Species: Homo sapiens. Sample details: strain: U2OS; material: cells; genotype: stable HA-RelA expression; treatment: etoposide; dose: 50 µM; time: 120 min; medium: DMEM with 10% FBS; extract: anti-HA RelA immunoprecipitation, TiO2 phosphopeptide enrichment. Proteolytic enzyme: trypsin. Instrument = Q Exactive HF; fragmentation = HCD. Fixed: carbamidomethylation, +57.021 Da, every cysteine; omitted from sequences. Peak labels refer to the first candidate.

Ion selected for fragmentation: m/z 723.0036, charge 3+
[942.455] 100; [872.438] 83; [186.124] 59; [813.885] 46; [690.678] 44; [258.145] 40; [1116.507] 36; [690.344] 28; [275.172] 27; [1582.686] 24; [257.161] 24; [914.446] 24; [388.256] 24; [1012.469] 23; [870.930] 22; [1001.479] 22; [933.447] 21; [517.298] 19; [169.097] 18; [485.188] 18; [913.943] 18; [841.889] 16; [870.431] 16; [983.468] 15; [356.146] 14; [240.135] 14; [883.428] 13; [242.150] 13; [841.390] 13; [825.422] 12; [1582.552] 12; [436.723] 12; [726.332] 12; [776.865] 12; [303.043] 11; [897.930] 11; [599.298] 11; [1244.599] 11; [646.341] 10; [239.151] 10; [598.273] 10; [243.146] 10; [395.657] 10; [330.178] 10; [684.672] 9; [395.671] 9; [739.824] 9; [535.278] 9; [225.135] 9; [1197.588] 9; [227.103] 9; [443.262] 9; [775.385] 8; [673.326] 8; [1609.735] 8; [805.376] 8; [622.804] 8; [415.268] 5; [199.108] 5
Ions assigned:
| m/z | ion |
|---|---|
| 169.097 | b2-NH3 |
| 186.124 | b2 |
| 199.108 | internal EP-CO |
| 225.135 | b3-H2O |
| 227.103 | internal EP |
| 242.150 | internal LQ |
| 243.146 | b3 |
| 257.161 | y2-H2O |
| 258.145 | y2-NH3 |
| 275.172 | y2 |
| 330.178 | b4 |
| 356.146 | internal EPE |
| 388.256 | y3 |
| 415.268 | a5 |
| 436.723 | y7^2 |
| 443.262 | b5 |
| 485.188 | internal EPEE |
| 517.298 | y4 |
| 598.273 | internal PEEEL |
| 599.298 | b13-H3PO4^2 |
| 622.804 | y10^2 |
| 646.341 | y5 |
| 690.344 | precursor-H3PO4^3 |
| 690.678 | precursor-H3PO4^3 13C |
| 726.332 | internal PEEELQ |
| 775.385 | y6 |
| 776.865 | b16-H3PO4^2 |
| 813.885 | y15-H3PO4^2 |
| 825.422 | b10-H3PO4 |
| 841.390 | b17-H3PO4^2 |
| 841.889 | b17-H3PO4^2 13C |
| 870.431 | y16-H3PO4^2 |
| 870.930 | y16-H3PO4^2 13C |
| 872.438 | y7 |
| 897.930 | b18-H3PO4^2 |
| 913.943 | y17-H3PO4^2 |
| 914.446 | y17-H3PO4^2 13C |
| 942.455 | y18-H3PO4^2 |
| 983.468 | y8-H2O |
| 1001.479 | y8 |
| 1116.507 | y9 |
| 1197.588 | b13-H3PO4 |
| 1244.599 | y10 |
Match: GKGSLGS(ph)QGAKDEPEEELQK (high)
Modifications: phosphorylation on S7; Chemical formula: C86H144N25O38P; Monoisotopic mass: 2165.9842 Da; Intensity explained: 82%; Bond coverage: 13 of 19; From protein: Treacle protein (TCOF1, Q13428); Protein's organism: Homo sapiens; Observed mass: 2165.989 Da